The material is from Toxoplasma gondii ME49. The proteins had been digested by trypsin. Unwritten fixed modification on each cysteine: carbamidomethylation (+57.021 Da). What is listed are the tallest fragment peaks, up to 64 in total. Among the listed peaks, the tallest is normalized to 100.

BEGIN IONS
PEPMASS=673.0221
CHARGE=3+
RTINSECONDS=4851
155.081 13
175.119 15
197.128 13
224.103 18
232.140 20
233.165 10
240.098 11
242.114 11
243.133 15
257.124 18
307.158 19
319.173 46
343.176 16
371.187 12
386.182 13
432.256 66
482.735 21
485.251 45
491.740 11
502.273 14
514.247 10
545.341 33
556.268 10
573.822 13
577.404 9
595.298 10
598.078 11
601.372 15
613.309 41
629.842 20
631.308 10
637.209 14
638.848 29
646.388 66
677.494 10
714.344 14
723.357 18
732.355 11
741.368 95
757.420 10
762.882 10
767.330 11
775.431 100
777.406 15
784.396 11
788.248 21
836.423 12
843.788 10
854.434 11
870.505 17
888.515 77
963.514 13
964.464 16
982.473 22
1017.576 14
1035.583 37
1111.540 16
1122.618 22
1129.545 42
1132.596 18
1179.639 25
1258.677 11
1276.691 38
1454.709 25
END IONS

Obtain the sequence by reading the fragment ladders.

Converting the precursor at m/z 673.0221 (3+) to neutral mass gives 2016.044 Da.

y series, read from the C-terminus, beginning at water plus a proton (19.018):
y1 175.119: +156.101 = R
y2 232.140: +57.021 = G
y3 319.173: +87.033 = S
y4 432.256: +113.083 = L/I
y5 545.341: +113.085 = L/I
y6 646.388: +101.047 = T
y7 775.431: +129.043 = E
y8 888.515: +113.084 = L/I
y9 1035.583: +147.068 = F
y10 1122.618: +87.035 = S
y11 1179.639: +57.021 = G
y12 1276.691: +97.052 = P
End of the y ladder to MH+: 740.36 = an open gap

From the N-terminus, the b series, with one proton (1.007) as its origin:
b 386.182: +385.175 = an open gap
b 485.251: +99.069 = V
b 613.309: +128.058 = Q
b 741.368: +128.059 = Q
b 982.473: +241.105 = an open gap
b 1129.545: +147.072 = F

From these steps alone: [385.175 Da]VQQPGSFLETLLSGR. Leu and Ile weigh the same, so both are written L.

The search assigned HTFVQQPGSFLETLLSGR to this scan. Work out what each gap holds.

- HTF: calculated 385.175, observed 385.175
Its calculated mass is 2016.043 Da, and the precursor gives 2016.044.

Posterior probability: 0.99
What each peak is:
* 175.119 = y_1
* 232.140 = y_2
* 319.173 = y_3
* 432.256 = y_4
* 545.341 = y_5
* 646.388 = y_6
* 775.431 = y_7
* 888.515 = y_8
* 1035.583 = y_9
* 1122.618 = y_10
* 1179.639 = y_11
* 1276.691 = y_12
* 638.848 = y_12²⁺
* 386.182 = b_3
* 485.251 = b_4
* 613.309 = b_5
* 307.158 = b_5²⁺
* 741.368 = b_6
* 371.187 = b_6²⁺
* 982.473 = b_9
* 491.740 = b_9²⁺
* 1129.545 = b_10
* 757.420 = y_7-H2O
* 870.505 = y_8-H2O
* 1017.576 = y_9-H2O
* 1258.677 = y_12-H2O
* 629.842 = y_12-H2O²⁺
* 595.298 = b_5-H2O
* 723.357 = b_6-H2O
* 964.464 = b_9-H2O
* 482.735 = b_9-H2O²⁺
* 1111.540 = b_10-H2O
* 556.268 = b_10-H2O²⁺
* 1454.709 = b_13-H2O
* 784.396 = b_14-H2O²⁺
* 155.081 = internal-PG
* 224.103 = internal-PGS-H2O
* 242.114 = internal-PGS
* 243.133 = internal-LE
* 257.124 = internal-QQ
* 631.308 = internal-PGSFLE